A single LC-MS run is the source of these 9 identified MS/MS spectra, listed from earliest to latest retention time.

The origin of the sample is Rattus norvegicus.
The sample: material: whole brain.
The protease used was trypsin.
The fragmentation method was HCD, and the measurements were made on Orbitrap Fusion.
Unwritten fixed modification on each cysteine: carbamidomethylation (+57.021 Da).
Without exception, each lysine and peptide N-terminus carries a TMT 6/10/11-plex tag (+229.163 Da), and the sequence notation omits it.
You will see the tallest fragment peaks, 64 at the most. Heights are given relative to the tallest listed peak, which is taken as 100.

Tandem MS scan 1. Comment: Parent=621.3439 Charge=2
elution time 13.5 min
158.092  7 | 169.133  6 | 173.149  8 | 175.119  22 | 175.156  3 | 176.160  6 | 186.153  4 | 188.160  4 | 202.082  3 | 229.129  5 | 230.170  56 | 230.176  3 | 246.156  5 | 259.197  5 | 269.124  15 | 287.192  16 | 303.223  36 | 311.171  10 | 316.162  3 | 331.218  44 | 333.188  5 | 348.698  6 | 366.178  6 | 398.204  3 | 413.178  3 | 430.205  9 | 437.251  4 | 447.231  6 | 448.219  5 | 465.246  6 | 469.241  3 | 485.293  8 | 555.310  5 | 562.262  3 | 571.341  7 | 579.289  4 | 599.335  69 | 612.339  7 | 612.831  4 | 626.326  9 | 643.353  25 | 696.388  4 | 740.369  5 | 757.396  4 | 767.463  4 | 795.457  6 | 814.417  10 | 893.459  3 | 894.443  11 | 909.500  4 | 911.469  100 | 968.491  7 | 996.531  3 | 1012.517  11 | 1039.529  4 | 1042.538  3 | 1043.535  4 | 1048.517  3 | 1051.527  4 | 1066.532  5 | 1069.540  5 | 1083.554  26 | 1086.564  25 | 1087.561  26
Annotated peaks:
158.092,y1-17
175.119,y1
202.082,internal NS
229.129,y2-17
230.170,intact tag
246.156,y2
269.124,internal PGN
303.223,a1
311.171,internal NPV
316.162,y3-17
331.218,b1
333.188,y3
366.178,internal PGNP
398.204,internal PVNS
430.205,y4-17
447.231,y4
465.246,internal PGNPV
469.241,internal PVNSA
485.293,b3
571.341,a4
579.289,internal PGNPVN
599.335,b4
612.339,p-18^2
612.831,p-17^2
626.326,y6-17
643.353,y6
696.388,b5
740.369,y7-17
757.396,y7
767.463,a6
795.457,b6
814.417,y8
893.459,y9-18
894.443,y9-17
909.500,b7
911.469,y9
996.531,b8
Likeliest peptide: TPGNPVNSAR
Conf.: confident
Neutral mass: 1240.673 Da

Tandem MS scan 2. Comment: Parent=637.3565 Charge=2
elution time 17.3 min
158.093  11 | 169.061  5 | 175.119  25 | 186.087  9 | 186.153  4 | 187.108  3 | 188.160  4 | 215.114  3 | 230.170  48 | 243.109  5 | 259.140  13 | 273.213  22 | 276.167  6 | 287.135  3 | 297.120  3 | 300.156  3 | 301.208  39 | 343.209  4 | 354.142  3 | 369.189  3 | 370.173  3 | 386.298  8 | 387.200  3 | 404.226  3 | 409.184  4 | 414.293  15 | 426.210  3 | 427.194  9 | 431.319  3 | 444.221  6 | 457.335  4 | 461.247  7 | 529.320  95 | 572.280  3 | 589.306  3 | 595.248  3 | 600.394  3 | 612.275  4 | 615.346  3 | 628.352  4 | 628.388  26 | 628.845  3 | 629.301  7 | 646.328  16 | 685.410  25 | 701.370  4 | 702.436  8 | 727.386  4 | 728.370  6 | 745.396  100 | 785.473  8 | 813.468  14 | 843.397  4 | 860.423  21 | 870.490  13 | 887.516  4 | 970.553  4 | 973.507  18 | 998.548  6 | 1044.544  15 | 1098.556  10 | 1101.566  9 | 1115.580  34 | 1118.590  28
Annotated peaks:
158.093,y1-17
175.119,y1
186.087,internal GQ
230.170,intact tag
243.109,internal GQG
259.140,y2-17
273.213,a1
276.167,y2
287.135,internal GQT
301.208,b1
386.298,a2
387.200,y3-17
404.226,y3
414.293,b2
444.221,y4-17
461.247,y4
529.320,b3
572.280,y5-17
589.306,y5
600.394,a4
628.352,p-18^2
628.388,b4
628.845,p-17^2
629.301,y6-17
646.328,y6
685.410,b5
727.386,y7-18
728.370,y7-17
745.396,y7
785.473,a6
813.468,b6
843.397,y8-17
860.423,y8
870.490,b7
970.553,a8
973.507,y9
998.548,b8
Likeliest peptide: AIDVGQGQTR
Conf.: confident
Neutral mass: 1272.698 Da

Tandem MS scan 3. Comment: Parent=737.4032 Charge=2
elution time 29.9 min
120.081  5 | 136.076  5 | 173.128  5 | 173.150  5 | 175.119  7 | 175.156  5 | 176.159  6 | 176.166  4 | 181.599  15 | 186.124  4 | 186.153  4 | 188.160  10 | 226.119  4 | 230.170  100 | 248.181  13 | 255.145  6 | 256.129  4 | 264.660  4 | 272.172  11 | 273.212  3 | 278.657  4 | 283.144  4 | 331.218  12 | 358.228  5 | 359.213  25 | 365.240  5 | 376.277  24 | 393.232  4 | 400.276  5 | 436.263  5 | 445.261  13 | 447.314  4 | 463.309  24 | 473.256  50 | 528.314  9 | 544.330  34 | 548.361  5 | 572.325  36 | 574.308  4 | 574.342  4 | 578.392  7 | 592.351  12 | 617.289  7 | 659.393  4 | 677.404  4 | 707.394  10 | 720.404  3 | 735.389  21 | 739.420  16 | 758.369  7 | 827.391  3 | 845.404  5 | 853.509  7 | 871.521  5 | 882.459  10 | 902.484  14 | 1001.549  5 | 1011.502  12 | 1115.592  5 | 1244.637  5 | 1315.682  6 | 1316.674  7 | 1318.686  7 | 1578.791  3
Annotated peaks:
120.081,imm(F)
136.076,imm(Y)
230.170,intact tag
331.218,a1
359.213,b1
376.277,y1
445.261,a2
463.309,y2
473.256,b2
544.330,a3
572.325,b3
574.342,y3-18
592.351,y3
707.394,a4
735.389,b4
739.420,y4
882.459,b5
902.484,y5
1001.549,y6
1011.502,b6
1115.592,y7
Likeliest peptide: ENVYFESK
Conf.: confident
Neutral mass: 1472.792 Da

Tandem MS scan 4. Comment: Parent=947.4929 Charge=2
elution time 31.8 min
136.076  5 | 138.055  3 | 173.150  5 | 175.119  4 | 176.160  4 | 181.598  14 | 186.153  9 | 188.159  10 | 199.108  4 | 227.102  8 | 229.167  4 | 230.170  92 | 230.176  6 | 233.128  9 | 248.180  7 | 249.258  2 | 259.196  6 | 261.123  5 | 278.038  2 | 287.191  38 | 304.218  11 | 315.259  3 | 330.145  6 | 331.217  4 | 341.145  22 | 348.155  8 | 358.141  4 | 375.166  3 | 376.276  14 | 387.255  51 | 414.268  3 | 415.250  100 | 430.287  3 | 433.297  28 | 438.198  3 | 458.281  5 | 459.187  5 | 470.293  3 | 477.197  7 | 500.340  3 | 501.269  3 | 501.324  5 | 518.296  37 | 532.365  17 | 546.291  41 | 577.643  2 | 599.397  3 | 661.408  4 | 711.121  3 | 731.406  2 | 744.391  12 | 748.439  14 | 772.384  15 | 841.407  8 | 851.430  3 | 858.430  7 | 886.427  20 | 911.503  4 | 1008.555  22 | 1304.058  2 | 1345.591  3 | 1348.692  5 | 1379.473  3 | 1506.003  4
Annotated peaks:
136.076,imm(Y)
199.108,internal PE-28
227.102,internal PE
230.170,intact tag
233.128,internal PY-28
259.196,a1
261.123,internal PY
287.191,b1
330.145,internal PYS-18
341.145,internal PEN
348.155,internal PYS
358.141,internal MPE
375.166,internal NPY
376.276,y1
387.255,a2
415.250,b2
433.297,y2
438.198,internal PENP
477.197,internal PYSE
518.296,a3
532.365,y3
546.291,b3
661.408,y4
731.406,y5-17
744.391,a5
748.439,y5
772.384,b5
858.430,a6
886.427,b6
911.503,y6
1008.555,y7
1345.591,b10-17
1348.692,y10
Likeliest peptide: GQMPENPYSEVGK
Conf.: confident
Neutral mass: 1892.971 Da

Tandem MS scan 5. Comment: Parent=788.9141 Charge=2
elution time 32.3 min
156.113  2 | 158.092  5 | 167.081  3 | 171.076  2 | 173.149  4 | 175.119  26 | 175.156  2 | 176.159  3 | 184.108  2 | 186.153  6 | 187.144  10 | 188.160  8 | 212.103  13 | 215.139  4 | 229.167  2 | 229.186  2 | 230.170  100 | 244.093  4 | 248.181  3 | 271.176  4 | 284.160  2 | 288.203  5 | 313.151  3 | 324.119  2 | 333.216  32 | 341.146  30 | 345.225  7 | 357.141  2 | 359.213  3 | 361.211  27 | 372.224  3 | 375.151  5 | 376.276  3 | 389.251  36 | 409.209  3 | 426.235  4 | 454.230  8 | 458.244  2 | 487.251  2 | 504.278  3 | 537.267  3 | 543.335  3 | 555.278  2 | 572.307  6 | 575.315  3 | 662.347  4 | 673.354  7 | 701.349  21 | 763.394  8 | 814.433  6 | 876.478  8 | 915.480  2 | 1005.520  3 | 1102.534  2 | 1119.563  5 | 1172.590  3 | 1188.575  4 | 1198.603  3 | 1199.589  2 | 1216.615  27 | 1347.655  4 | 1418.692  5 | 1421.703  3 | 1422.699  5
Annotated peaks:
158.092,y1-17
175.119,y1
184.108,internal PN-28
187.144,internal IT-28
212.103,internal PN
215.139,internal IT
230.170,intact tag
244.093,internal NE
271.176,y2-17
288.203,y2
333.216,a1
341.146,internal PNE
361.211,b1
372.224,y3-17
375.151,internal TSAD
389.251,y3
454.230,internal PNEI
487.251,y4-17
504.278,y4
555.278,b3-17
572.307,b3
575.315,y5
662.347,y6
673.354,a4
701.349,b4
763.394,y7
814.433,b5
876.478,y8
915.480,b6
1005.520,y9
1102.534,y10-17
1119.563,y10
1188.575,b9
1198.603,y11-18
1199.589,y11-17
1216.615,y11
Likeliest peptide: MPNEITSADTIR
Conf.: confident
Neutral mass: 1575.814 Da

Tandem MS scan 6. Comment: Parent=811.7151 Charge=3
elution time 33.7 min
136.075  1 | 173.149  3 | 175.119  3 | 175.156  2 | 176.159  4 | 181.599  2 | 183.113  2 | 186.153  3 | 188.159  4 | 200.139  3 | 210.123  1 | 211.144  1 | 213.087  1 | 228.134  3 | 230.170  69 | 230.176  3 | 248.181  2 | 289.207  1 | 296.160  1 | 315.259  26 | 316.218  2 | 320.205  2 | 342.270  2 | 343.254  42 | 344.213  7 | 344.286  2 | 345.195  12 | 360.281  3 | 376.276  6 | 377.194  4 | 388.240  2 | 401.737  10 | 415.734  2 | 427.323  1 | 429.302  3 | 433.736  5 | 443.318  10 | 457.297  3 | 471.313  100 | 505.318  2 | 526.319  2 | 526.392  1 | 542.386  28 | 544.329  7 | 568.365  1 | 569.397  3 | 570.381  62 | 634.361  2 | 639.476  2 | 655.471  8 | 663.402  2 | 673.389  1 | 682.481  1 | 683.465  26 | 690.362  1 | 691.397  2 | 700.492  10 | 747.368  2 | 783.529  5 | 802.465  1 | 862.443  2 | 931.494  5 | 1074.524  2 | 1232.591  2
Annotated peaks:
136.075,imm(Y)
175.119,y1
230.170,intact tag
388.240,b2
690.362,y6
862.443,y8
1074.524,y10
1232.591,y12
Likeliest peptide: ASM[Oxidation]M[Oxidation]YLENGTPDTAAMALER
Conf.: fairly confident
Neutral mass: 2432.123 Da

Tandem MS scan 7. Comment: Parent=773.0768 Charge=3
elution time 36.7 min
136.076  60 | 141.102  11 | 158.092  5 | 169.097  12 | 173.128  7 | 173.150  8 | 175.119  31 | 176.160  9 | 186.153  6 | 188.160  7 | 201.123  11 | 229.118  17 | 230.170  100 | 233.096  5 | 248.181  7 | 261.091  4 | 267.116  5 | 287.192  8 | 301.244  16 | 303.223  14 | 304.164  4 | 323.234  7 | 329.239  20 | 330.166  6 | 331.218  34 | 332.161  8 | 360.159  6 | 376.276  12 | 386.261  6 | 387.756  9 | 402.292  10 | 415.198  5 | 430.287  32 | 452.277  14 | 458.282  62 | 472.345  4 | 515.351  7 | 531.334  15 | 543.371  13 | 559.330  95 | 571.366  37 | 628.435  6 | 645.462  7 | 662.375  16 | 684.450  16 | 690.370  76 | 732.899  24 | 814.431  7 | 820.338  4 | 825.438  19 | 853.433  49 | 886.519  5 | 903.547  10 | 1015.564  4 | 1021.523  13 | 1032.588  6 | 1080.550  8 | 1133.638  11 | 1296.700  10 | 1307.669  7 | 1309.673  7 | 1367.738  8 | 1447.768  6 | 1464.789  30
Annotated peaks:
136.076,imm(Y)
141.102,internal PA-28
158.092,y1-17
169.097,internal PA
175.119,y1
201.123,internal VE-28
229.118,internal VE
230.170,intact tag
233.096,internal EM-28
261.091,internal EM
303.223,a1
323.234,y3^2
331.218,b1
332.161,internal YPA
360.159,internal VEM
387.756,y4^2
402.292,a2
430.287,b2
452.277,y5^2
515.351,y2-17
531.334,a3
559.330,b3
628.435,y3-17
645.462,y3
662.375,a4
690.370,b4
732.899,y10^2
814.431,y11^2
825.438,a5
853.433,b5
886.519,y5-17
903.547,y5
1015.564,y6-17
1021.523,b7
1032.588,y6
1133.638,y7
1296.700,y8
1367.738,y9
1447.768,y10-17
1464.789,y10
Likeliest peptide: TVEMYPAYTEEELKR
Conf.: confident
Neutral mass: 2316.209 Da

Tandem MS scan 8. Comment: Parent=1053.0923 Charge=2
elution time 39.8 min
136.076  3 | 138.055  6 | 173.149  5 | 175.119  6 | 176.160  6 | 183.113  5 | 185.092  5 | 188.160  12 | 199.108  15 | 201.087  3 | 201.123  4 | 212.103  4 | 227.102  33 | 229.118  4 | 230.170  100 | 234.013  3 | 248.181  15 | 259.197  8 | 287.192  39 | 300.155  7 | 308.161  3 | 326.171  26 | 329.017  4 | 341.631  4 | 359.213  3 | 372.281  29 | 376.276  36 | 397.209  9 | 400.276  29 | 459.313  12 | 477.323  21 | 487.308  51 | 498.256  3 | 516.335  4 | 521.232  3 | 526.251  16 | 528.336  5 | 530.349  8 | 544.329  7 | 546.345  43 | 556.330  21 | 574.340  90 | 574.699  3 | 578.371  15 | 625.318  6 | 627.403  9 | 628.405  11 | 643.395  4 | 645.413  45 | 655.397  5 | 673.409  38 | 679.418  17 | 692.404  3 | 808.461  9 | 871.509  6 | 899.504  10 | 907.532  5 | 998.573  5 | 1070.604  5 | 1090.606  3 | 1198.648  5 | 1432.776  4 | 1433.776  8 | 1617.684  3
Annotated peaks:
183.113,internal LS-18
199.108,internal PE-28
201.087,internal AE
201.123,internal LS
227.102,internal PE
229.118,internal EV
230.170,intact tag
259.197,a1
287.192,b1
300.155,internal EVA
308.161,internal VPE-18
326.171,internal VPE
372.281,a2
376.276,y1
397.209,internal PEVA
400.276,b2
459.313,a3
477.323,y2
487.308,b3
526.251,internal PEVAE
546.345,a4
556.330,b4-18
574.340,b4
578.371,y3
625.318,internal PEVAEV
645.413,a5
655.397,b5-18
673.409,b5
679.418,y4
808.461,y5
871.509,a7
899.504,b7
907.532,y6
998.573,b8
1198.648,b10
1432.776,y11
Likeliest peptide: GLSSVPEVAEVETTTK
Conf.: confident
Neutral mass: 2104.170 Da

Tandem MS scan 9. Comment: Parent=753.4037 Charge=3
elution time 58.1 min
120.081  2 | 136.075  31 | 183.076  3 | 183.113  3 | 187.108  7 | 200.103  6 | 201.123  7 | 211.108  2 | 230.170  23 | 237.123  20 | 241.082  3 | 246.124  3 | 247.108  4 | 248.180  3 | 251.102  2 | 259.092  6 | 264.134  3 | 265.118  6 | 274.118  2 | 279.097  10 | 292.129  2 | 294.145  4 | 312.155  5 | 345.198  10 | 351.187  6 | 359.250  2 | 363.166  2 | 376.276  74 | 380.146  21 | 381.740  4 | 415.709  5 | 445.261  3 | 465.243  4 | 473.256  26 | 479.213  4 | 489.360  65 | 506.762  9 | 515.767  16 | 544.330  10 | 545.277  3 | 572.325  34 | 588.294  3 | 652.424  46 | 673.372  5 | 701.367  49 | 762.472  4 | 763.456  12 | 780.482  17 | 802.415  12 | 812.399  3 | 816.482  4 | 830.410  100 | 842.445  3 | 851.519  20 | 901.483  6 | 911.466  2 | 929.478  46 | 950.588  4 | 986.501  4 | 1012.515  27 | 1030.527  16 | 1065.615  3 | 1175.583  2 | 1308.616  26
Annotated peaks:
136.075,imm(Y)
183.113,internal VT-18
200.103,internal AQ
201.123,internal VT
230.170,intact tag
237.123,internal TY-28
241.082,internal EE-18
247.108,internal TY-18
251.102,internal YD-28
259.092,internal EE
264.134,internal QY-28
265.118,internal TY
279.097,internal YD
292.129,internal QY
345.198,b1
359.250,y1-17
363.166,internal AQY
376.276,y1
380.146,internal TYD
445.261,a2
473.256,b2
479.213,internal VTYD
489.360,y2
544.330,a3
572.325,b3
652.424,y3
673.372,a4
701.367,b4
762.472,y4-18
763.456,y4-17
780.482,y4
802.415,a5
812.399,b5-18
830.410,b5
851.519,y5
901.483,a6
911.466,b6-18
929.478,b6
950.588,y6
1012.515,b7-18
1030.527,b7
1065.615,y7
1175.583,b8-18
1308.616,b9
Likeliest peptide: DQVEEVTYDVAQYIK
Conf.: confident
Neutral mass: 2257.189 Da